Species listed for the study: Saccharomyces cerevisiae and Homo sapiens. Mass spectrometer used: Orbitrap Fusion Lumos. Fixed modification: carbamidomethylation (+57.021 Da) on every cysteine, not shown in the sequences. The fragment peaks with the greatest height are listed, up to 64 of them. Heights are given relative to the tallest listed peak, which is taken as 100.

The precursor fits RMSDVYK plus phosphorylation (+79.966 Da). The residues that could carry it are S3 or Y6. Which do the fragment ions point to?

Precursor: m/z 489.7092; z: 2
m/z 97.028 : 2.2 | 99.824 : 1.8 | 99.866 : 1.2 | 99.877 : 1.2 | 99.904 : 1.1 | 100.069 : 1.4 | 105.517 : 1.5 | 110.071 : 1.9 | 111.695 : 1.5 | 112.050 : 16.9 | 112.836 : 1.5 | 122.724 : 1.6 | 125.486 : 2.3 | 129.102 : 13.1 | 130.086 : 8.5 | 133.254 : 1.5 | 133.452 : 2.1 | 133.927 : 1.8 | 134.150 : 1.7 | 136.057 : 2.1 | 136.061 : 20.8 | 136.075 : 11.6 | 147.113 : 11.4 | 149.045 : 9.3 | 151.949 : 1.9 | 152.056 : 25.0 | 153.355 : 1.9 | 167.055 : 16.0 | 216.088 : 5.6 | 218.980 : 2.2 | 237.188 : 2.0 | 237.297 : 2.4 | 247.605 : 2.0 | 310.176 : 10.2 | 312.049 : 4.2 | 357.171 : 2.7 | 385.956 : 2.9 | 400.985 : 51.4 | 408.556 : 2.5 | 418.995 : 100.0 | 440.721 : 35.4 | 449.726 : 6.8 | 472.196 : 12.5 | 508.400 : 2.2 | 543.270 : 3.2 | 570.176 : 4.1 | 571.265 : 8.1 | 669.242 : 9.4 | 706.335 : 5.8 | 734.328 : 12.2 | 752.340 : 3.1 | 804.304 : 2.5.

The location is S3: RMS[+79.9663]DVYK. S3 fits y2 at 310.176, b4 at 570.176 and b5 at 669.242; the alternative, Y6, fails to.

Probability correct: 99%
What each peak is:
147.113	y1
310.176	y2
570.176	b4
669.242	b5
129.102	y1-H2O
130.086	y1-NH3
804.304	y6-H2O
357.171	b3-H3PO4
472.196	b4-H3PO4
571.265	b5-H3PO4
734.328	b6-H3PO4
440.721	parent-H3PO4++
136.075	imm Y